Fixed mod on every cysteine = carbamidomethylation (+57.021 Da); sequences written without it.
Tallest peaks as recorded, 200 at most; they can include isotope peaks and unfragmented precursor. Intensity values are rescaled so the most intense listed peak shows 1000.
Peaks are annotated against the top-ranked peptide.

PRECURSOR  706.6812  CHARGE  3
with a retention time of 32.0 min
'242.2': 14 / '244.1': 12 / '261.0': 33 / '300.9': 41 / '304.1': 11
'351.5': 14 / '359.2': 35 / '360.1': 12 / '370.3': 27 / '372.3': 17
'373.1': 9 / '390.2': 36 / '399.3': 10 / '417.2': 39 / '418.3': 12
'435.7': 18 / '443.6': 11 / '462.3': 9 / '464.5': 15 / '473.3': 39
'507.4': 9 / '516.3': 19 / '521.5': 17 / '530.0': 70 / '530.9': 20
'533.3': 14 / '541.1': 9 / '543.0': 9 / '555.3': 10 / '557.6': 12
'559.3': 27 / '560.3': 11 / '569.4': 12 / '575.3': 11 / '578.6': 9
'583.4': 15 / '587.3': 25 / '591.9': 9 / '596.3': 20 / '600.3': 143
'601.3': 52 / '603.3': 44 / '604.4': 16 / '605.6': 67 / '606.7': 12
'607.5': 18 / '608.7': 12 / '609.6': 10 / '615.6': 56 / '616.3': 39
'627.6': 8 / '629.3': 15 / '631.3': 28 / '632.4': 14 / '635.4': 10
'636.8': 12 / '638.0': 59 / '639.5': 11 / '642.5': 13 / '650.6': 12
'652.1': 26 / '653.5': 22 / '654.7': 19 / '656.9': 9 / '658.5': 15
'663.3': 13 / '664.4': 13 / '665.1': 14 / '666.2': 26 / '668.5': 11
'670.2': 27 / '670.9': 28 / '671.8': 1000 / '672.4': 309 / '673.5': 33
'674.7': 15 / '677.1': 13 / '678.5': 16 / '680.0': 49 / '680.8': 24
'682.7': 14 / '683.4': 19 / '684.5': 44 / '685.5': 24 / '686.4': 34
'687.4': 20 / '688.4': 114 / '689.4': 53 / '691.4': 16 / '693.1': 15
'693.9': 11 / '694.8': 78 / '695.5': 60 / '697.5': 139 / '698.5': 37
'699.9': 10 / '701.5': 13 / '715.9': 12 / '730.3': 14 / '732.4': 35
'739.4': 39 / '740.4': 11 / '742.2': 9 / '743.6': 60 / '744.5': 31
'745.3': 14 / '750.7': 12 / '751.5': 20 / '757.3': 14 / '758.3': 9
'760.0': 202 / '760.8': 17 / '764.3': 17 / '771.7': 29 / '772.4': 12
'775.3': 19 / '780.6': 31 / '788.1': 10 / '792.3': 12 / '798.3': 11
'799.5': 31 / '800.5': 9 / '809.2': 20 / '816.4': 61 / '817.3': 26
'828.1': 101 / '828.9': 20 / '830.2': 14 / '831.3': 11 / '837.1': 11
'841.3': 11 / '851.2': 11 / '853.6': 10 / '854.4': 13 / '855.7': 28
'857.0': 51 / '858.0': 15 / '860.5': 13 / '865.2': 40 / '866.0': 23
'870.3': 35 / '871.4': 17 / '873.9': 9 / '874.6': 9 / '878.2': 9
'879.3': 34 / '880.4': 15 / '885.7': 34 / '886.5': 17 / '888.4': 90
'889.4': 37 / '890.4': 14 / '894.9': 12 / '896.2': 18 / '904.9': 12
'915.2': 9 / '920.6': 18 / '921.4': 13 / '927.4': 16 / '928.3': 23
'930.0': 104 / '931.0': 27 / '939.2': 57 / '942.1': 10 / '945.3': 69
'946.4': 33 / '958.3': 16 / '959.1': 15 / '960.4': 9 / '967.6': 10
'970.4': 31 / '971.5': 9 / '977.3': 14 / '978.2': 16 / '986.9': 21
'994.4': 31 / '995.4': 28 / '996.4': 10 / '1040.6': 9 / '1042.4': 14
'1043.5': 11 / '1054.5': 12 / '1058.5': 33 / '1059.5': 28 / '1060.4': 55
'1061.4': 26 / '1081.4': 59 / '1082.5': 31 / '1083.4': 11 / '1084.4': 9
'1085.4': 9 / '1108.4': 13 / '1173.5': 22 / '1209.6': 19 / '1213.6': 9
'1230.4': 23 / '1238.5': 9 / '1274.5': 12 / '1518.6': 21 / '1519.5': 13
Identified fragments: 261.0 = y2, 390.2 = y3, 600.3 = y5, 816.4 = y7, 1060.4 = y9, 1230.4 = y11, 672.4 = y12^2+, 559.3 = b5, 688.4 = b6, 888.4 = b8, 1058.5 = b10, 1518.6 = b14, 760.0 = b14^2+, 670.2 = b6-H2O, 560.3 = b5 M+1, 601.3 = y5 M+1, 689.4 = b6 M+1, 817.3 = y7 M+1, 889.4 = b8 M+1, 1059.5 = b10 M+1, 1061.4 = y9 M+1, 1519.5 = b14 M+1
Candidate peptides:
  IQSMVESIGLDEDTPIENK, probability 99%
Elemental formula: C89H148N22O35S; Explained intensity: 22%; Backbone bonds with an ion: 9 of 18; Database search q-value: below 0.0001; Species: Eubacterium limosum; Measured neutral mass: 2117.022 Da

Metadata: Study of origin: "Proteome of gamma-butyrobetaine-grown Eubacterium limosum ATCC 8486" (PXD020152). Sample from Eubacterium limosum. Sample conditions: strain: ATCC 8486; genome: CP019962.1; material: cells; treatment: gamma-butyrobetaine as growth substrate; dose: 50 mM; medium: defined anaerobic low salt medium. Digestion enzyme: trypsin. Which instrument? Orbitrap Fusion. Fragment m/z values are accurate only to about 0.5.